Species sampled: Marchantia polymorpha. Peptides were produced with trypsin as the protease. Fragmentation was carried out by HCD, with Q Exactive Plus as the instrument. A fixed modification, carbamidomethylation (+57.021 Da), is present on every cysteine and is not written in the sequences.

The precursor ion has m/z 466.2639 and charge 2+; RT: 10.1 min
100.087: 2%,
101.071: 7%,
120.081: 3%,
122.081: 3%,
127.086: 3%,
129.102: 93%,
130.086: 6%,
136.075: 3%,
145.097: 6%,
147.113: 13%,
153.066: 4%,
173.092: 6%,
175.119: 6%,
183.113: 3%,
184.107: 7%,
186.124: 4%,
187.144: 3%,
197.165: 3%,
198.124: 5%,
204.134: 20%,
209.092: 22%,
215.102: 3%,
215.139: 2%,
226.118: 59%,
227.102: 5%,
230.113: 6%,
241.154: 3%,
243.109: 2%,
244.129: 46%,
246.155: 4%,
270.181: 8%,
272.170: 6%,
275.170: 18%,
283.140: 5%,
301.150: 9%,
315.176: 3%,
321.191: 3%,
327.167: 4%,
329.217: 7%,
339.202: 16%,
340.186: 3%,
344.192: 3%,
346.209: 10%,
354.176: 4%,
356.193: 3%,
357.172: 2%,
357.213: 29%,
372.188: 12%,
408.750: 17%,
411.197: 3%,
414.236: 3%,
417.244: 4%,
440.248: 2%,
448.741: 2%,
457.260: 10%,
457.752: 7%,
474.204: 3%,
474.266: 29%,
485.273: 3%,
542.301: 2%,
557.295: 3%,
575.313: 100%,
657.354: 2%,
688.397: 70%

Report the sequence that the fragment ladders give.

For the precursor at m/z 466.2639 in charge state 2+, the neutral mass is 930.513 Da.

y ladder from the C-terminus, baseline water + proton = 19.018:
y1 147.113: +128.095 = K
y2 204.134: +57.021 = G
y3 275.170: +71.036 = A
y4 346.209: +71.039 = A
y5 417.244: +71.035 = A
y6 474.266: +57.022 = G
y7 575.313: +101.047 = T
y8 688.397: +113.084 = L/I
Step from the final y ion to the whole peptide (MH+): 243.12 = perhaps D + K, or R + S (order unknown)

From a start of one proton (1.007), the b ions read from the N-terminal end:
b2 244.129: +243.122 = perhaps D + K, or R + S (order unknown)
b3 357.213: +113.084 = L/I
b 657.354: +300.141 = perhaps H + Y, or N + W (order unknown)
Delta (MH+ - H2O - last b): 256.16 = perhaps K + Q (order unknown)

Result: [gap 243.122]LTGAAAGK, incomplete where a mass is shown. L = Leu or Ile.

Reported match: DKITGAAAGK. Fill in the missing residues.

The gap of 243.122 is DK, calculated 243.122.
The whole peptide comes to 930.513 Da, against 930.513 measured.

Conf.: 0.99
Annotation: 575.313 (y7), 129.102 (y1-H2O), 688.397 (y8), 226.118 (b2-H2O), 244.129 (b2), 357.213 (b3), 474.266 (y6), 204.134 (y2), 275.170 (y3), 408.750 (y9^2), 339.202 (b3-H2O), 147.113 (y1), 346.209 (y4), 457.260 (precursor-H2O^2), 301.150 (internal TGAA), 457.752 (precursor-NH3^2), 329.217 (a3), 130.086 (y1-NH3), 230.113 (internal TGA), 227.102 (b2-NH3), 417.244 (y5), 186.124 (y2-H2O), 340.186 (b3-NH3), 187.144 (internal IT-CO), 440.248 (b4-H2O), 657.354 (b7), 215.139 (internal IT)